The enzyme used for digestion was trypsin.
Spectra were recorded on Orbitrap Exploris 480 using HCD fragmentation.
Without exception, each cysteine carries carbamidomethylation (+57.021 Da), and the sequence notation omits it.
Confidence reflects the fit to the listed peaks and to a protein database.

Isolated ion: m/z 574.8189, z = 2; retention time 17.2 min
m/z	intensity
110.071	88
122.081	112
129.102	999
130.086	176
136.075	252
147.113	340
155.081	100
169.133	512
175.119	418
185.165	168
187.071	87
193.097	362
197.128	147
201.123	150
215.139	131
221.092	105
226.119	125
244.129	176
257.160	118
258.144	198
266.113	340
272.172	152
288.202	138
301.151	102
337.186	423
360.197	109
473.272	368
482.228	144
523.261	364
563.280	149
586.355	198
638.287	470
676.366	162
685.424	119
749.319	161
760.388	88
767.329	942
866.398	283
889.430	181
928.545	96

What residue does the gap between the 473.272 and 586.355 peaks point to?
That is a gap of 113.083, so it matches leucine or isoleucine (L/I) (residue mass 113.084).

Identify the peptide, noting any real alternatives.
GYDKVLPTQK
Match confidence: 99%
Close rivals: none in contention

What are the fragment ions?
129.102 (y1-18), 473.272 (y4), 193.097 (a2), 147.113 (y1), 136.075 (immonium Y), 258.144 (y2-17), 586.355 (y5), 130.086 (y1-17), 676.366 (b6), 563.280 (b5), 685.424 (y6), 257.160 (y2-18), 221.092 (b2), 928.545 (y8)
Apparently also in the isolation window: EGPVEDYANR/2 at m/z 575.26, with 175.119 (y1), 187.071 (b2), 360.197 (y3), 523.261 (y4), 638.287 (y5), 767.329 (y6), 866.398 (y7)